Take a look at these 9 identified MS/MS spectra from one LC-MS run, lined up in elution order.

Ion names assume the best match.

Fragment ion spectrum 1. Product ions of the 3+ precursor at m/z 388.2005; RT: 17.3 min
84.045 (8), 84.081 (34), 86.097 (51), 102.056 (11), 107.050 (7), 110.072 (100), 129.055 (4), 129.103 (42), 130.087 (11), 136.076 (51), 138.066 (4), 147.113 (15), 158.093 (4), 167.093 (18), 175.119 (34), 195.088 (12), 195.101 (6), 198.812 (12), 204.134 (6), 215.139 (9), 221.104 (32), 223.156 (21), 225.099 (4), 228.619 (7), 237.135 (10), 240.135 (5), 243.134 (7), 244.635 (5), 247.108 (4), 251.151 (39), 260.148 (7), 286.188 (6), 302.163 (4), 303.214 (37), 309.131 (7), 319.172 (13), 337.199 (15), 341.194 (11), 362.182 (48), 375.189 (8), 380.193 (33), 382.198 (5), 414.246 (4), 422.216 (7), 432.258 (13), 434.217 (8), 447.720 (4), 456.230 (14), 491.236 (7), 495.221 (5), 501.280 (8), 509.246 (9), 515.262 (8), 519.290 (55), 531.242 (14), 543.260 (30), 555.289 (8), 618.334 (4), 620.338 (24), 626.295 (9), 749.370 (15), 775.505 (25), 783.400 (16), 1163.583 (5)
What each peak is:
y1	175.119
y2	303.214
y3	432.258
y4	519.290
y4 2+	260.148
y5	620.338
y6	783.400
b2	251.151
b3	380.193
b4	543.260
y1-NH3	158.093
y2-NH3	286.188
y3-H2O	414.246
y4-H2O	501.280
y7-H2O 2+	447.720
b3-H2O	362.182
b5-H2O	626.295
a2	223.156
a4	515.262
precursor-H2O 3+	382.198
int(LE-CO)	215.139
int(LE)	243.134
Imm-E-H2O	84.045
Imm-K-NH3	84.081
Imm-L/I	86.097
Imm-E	102.056
Imm-H	110.072
Imm-Y	136.076
Proposed peptides:
#1 HLEYTSEKR [99%]

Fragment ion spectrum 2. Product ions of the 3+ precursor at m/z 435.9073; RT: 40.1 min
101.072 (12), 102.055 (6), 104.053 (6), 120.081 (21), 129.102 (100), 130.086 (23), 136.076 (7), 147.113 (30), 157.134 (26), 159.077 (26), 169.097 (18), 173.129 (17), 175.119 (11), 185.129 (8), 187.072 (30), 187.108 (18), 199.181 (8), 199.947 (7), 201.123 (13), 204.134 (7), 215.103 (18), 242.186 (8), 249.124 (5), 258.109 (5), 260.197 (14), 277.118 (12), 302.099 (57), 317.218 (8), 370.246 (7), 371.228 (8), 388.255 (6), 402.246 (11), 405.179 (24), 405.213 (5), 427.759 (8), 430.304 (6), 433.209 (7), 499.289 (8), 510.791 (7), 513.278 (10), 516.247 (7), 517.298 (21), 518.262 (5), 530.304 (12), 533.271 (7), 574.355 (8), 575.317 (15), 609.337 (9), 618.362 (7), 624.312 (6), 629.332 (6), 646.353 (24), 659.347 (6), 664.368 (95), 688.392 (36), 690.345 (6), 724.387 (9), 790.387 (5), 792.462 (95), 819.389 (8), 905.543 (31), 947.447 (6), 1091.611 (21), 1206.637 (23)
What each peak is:
y1	147.113
y2	260.197
y3	388.255
y4	517.298
y5	664.368
y6	792.462
y7	905.543
y8 2+	510.791
y9	1091.611
y10	1206.637
b2	215.103
y1-H2O	129.102
y1-NH3	130.086
y2-H2O	242.186
y3-H2O	370.246
y3-NH3	371.228
y4-H2O	499.289
y5-H2O	646.353
a2	187.108
int(DA-CO)	159.077
int(DA)	187.072
int(FE-CO)	249.124
int(EQ)	258.109
int(FE)	277.118
int(DAD)	302.099
int(FEQ)	405.179
int(KFE)	405.213
int(FEQI)	518.262
int(KFEQ)	533.271
Imm-Q	101.072
Imm-E	102.055
Imm-F	120.081
Proposed peptides:
#1 VDADIKFEQIK [99%]

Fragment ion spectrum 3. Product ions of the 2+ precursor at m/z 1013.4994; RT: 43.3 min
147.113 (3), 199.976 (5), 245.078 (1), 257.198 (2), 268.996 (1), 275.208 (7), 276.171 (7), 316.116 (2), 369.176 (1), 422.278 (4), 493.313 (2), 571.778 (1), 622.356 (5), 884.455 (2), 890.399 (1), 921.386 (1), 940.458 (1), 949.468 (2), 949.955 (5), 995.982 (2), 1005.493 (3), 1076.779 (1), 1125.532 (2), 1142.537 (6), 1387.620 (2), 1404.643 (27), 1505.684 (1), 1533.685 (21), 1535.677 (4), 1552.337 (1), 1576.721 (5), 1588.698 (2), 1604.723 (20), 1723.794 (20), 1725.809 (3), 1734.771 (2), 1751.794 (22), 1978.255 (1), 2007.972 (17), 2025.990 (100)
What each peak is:
y1	147.113
y2	275.208
y3	422.278
y4	493.313
y5	622.356
b8	884.455
b10	1142.537
b10 2+	571.778
b12	1404.643
b13	1533.685
b14	1604.723
b15	1751.794
y2-H2O	257.198
b4-H2O	369.176
b10-NH3	1125.532
b12-NH3	1387.620
b15-NH3	1734.771
a13	1505.684
a14	1576.721
a15	1723.794
precursor	2025.990
int(DE)	245.078
int(FK)	276.171
int(DEA)	316.116
Proposed peptides:
#1 ESGLQVNREEFDEAFKK [90%]

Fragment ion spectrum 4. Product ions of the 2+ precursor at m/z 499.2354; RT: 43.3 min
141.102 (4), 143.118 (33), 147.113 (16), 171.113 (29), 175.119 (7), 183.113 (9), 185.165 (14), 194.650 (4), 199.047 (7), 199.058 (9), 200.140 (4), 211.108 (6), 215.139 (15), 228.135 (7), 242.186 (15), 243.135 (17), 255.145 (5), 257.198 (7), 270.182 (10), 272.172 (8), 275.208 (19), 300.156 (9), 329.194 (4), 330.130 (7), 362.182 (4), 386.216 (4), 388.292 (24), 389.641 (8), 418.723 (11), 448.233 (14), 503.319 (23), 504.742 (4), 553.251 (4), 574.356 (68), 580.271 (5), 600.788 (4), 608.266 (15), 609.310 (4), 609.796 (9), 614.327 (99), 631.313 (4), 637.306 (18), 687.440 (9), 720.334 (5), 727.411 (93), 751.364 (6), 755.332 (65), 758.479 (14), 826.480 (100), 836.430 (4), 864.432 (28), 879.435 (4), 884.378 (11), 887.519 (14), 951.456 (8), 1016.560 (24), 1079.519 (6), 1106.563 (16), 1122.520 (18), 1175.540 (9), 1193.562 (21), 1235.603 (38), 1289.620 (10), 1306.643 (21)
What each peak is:
y1	175.119
y4	448.233
y5	608.266
y6	755.332
y7	884.378
b2	243.135
a2	215.139
Proposed peptides:
#1 LEFC[Carbamidomethyl]AAMR [90%]
Probable second peptide in the scan: INGADKQHIEEAIADLKK (4+, m/z 499.02): y1 147.113, b2 228.135, y2 275.208, y3 388.292, y4 503.319, y5 574.356, y6 687.440, y7 758.479, b8 864.432, y8 887.519, y9 1016.560, b10 1106.563, b11 1235.603, b12 1306.643

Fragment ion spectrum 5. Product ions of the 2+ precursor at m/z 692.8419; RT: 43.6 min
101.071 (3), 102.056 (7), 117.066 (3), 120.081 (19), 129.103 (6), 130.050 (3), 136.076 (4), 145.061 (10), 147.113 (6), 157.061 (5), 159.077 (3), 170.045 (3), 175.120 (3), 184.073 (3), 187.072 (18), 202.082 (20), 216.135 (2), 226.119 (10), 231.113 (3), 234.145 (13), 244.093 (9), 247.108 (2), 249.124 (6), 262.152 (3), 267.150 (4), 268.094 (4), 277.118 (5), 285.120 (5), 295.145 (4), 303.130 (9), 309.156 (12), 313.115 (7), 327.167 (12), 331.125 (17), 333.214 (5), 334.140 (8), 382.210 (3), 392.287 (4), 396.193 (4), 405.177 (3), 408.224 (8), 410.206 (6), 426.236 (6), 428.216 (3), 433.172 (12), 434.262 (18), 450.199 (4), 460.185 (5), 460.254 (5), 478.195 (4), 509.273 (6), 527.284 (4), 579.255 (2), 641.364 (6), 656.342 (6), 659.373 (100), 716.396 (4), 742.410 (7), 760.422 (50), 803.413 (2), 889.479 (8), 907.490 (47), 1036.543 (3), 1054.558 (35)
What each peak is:
y1	147.113
y2	234.145
y3	333.214
y4	434.262
y6	659.373
y7	760.422
y8	907.490
y9	1054.558
b2	145.061
b3	202.082
b4	331.125
b5	478.195
y1-H2O	129.103
y2-H2O	216.135
y6-H2O	641.364
y7-H2O	742.410
y8-H2O	889.479
y9-H2O	1036.543
b3-H2O	184.073
b4-H2O	313.115
b5-H2O	460.185
a2	117.066
a4	303.130
a5	450.199
int(GE-CO)	159.077
int(GE)	187.072
int(PQ)	226.119
int(FT-H2O)	231.113
int(GGE)	244.093
int(FT)	249.124
int(FF-CO)	267.150
int(EF)	277.118
int(FF)	295.145
int(TPQ-H2O)	309.156
int(TPQ)	327.167
int(GEF)	334.140
int(FFT)	396.193
int(PQTV)	426.236
int(TPQT)	428.216
Imm-Q	101.071
Imm-E	102.056
Imm-F	120.081
Proposed peptides:
#1 SGGEFFTPQTVSK [99%]

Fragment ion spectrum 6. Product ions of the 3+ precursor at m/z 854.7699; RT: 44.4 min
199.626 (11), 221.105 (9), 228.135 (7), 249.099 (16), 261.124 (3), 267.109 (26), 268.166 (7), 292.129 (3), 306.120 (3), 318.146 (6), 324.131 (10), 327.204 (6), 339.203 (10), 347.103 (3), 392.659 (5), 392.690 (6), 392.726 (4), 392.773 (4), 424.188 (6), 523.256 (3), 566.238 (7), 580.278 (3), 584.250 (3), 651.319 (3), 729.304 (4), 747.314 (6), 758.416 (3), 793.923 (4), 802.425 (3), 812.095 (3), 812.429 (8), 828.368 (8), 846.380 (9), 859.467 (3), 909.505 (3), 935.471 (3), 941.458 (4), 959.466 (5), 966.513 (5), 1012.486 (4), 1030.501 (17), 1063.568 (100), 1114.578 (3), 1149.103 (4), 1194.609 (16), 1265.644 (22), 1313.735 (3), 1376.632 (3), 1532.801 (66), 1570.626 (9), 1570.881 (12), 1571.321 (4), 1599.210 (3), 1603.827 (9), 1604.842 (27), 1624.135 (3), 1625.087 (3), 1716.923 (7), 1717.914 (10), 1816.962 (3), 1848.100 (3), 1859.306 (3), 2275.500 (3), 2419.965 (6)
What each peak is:
y7	758.416
y9	966.513
y10	1063.568
y11	1194.609
y12	1265.644
y15	1532.801
y16	1603.827
y16 2+	802.425
y17	1716.923
b2	267.109
b3	324.131
b5	584.250
b6	747.314
b7	846.380
b8	959.466
b9	1030.501
y8-NH3	812.429
b2-H2O	249.099
b3-H2O	306.120
b5-H2O	566.238
b6-H2O	729.304
b7-H2O	828.368
b8-H2O	941.458
b9-H2O	1012.486
int(PY)	261.124
int(PGI)	268.166
int(GPY)	318.146
int(IAPG)	339.203
int(PYY)	424.188
int(PYYV)	523.256
y17 iso1	1717.914
Proposed peptides:
#1 EHGPYYVIAPGIAMPHARPETGAK [99%]

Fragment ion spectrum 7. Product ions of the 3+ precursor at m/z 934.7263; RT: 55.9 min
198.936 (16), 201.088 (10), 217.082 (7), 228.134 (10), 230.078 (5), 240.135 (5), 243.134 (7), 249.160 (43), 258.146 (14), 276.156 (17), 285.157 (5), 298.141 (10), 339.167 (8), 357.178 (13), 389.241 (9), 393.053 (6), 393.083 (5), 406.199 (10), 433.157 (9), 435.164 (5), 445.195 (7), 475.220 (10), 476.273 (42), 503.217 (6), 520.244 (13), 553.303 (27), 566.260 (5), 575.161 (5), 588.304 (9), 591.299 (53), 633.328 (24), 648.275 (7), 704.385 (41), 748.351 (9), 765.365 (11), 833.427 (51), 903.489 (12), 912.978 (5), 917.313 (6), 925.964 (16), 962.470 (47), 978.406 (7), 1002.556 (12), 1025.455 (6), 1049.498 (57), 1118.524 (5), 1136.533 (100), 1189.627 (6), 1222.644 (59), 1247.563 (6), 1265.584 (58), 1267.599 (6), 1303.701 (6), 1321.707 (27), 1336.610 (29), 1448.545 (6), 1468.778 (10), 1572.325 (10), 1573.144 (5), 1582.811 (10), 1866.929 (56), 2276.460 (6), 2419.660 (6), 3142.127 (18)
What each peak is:
y2	276.156
y3	389.241
y4	476.273
y5	591.299
y6	704.385
y7	833.427
y8	962.470
y9	1049.498
y10	1136.533
y11	1265.584
y12	1336.610
b3	406.199
b4	520.244
b5	633.328
b6	748.351
b8	978.406
y2-H2O	258.146
y10-H2O	1118.524
y11-H2O	1247.563
b4-NH3	503.217
b13-H2O	1448.545
a2	249.160
int(AE)	201.088
int(ES)	217.082
int(NL)	228.134
int(DN)	230.078
int(LE)	243.134
int(LEN-H2O)	339.167
int(LEN)	357.178
int(ESSE)	433.157
int(EIDS)	445.195
Proposed peptides:
#1 YLENLDDDDNDGSAESSEEIDSLEK [99%]

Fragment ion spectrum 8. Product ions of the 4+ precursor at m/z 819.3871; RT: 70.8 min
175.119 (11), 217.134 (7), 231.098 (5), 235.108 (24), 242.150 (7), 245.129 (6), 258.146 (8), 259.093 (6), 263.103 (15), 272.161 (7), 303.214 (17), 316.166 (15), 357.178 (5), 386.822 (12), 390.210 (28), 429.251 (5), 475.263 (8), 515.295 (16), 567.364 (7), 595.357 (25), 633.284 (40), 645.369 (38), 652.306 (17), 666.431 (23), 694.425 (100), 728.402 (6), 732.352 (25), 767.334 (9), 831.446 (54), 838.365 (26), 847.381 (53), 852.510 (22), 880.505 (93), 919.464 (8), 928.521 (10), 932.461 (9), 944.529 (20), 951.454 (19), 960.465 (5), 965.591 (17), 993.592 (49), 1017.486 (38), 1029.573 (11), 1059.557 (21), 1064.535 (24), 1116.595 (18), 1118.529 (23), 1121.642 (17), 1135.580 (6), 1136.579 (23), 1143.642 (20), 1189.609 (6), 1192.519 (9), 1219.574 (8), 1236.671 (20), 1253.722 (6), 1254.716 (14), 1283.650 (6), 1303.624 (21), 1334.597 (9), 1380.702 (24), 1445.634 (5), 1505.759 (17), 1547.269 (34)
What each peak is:
y1	175.119
y2	303.214
y4	515.295
y6	728.402
y8	928.521
y9	1029.573
y10	1116.595
y15	1505.759
b2	231.098
Proposed peptides:
#1 TEFSEASEFDDLLDGLGSSSASTTVNVPDKR [90%]
Probable second peptide in the scan: DFADEDIWGIQTAR (2+, m/z 818.88): b2 263.103, y4 475.263, y6 645.369, y7 831.446, y8 944.529, y9 1059.557, y11 1303.624

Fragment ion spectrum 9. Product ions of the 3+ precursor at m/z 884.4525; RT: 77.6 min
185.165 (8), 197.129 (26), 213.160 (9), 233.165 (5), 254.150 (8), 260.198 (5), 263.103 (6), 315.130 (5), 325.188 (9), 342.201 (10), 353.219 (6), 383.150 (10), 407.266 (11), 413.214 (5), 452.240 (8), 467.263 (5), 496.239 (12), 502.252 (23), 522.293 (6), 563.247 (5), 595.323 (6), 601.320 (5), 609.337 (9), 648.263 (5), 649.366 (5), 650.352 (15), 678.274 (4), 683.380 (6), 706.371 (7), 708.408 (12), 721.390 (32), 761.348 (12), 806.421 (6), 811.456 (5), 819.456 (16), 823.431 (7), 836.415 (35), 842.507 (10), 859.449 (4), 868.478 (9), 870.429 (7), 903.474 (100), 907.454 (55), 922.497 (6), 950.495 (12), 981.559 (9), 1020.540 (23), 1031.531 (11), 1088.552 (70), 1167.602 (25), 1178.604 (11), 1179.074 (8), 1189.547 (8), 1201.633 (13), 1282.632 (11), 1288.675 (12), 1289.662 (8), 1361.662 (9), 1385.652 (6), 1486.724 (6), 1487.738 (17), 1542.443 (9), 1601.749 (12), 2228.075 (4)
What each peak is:
y2	260.198
y3	407.266
y4	522.293
y6	650.352
y7	721.390
y8	836.415
y9	907.454
y10	1020.540
y11	1167.602
y12	1282.632
y14	1486.724
y15	1601.749
y21	2228.075
b2	197.129
b4	353.219
b7	595.323
b8	708.408
b10	922.497
int(PVG)	254.150
int(ADAG)	315.130
int(PVGA)	325.188
Proposed peptides:
#1 VPVGAGNIVDKDGFDFLADAGADFIK [99%]
Probable second peptide in the scan: MHNIPLIMIDIPFSNTVDVPEEK (3+, m/z 884.78): b3 383.150, y4 502.252, y5 601.320, b6 706.371, b7 819.456, b8 950.495, b10 1178.604, y12 1361.662

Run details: Recorded for this sample: organism: Treponema phagedenis; material: cell pellet. The proteins were cleaved with trypsin. The instrument was Q Exactive.